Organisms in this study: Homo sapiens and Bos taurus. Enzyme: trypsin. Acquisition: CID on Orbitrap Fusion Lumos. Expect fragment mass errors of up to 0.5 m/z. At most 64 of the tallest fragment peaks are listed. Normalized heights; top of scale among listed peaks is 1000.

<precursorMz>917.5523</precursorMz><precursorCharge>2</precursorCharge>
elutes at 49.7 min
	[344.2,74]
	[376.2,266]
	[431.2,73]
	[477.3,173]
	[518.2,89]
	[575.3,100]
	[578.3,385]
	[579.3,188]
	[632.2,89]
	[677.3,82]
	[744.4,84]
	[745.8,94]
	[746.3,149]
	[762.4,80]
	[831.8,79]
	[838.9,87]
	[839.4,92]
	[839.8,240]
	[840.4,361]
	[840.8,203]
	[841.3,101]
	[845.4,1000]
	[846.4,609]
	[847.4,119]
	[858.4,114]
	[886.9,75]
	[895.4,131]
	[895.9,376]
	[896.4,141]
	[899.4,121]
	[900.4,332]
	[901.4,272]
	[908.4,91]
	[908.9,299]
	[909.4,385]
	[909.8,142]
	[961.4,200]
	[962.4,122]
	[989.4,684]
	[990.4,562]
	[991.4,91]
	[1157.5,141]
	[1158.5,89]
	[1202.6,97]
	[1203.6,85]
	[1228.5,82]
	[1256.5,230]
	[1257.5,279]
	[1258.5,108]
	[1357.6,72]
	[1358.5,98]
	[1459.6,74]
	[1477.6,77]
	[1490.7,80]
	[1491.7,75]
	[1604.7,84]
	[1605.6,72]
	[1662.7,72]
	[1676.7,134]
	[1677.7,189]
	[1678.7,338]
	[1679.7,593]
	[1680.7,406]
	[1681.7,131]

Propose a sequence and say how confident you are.
  [TMT6plex]-NSSNK[TMT6plex]PAVTTK[TMT6plex], 99%

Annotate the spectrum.
376.2 y1 +K[TMT6plex] | 477.3 y2 +T | 578.3 y3 +T | 677.3 y4 +V | 845.4 y6 +PA | 1202.6 y7 +K[TMT6plex] | 1490.7 y10 +SSN | 745.8 y10 2+ | 344.2 b1 +[TMT6plex]-N | 431.2 b2 +S | 518.2 b3 +S | 632.2 b4 +N | 989.4 b5 +K[TMT6plex] | 1157.5 b7 +PA | 1256.5 b8 +V | 1357.6 b9 +T | 908.4 precursor-H2O 2+ | 909.4 precursor-NH3 2+ | 579.3 y3 isotope | 846.4 y6 isotope | 1158.5 b7 isotope | 1203.6 y7 isotope | 1491.7 y10 isotope

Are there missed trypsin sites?
Zero.

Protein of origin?
Nucleolar and coiled-body phosphoprotein 1 (NOLC1, Q14978, Homo sapiens), residues 386 to 396.

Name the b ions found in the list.
b1, b2, b3, b4, b5, b7, b8 and b9.

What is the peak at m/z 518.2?
m/z 518.2 represents b3, namely the first 3 residues (NSS), charge 1+.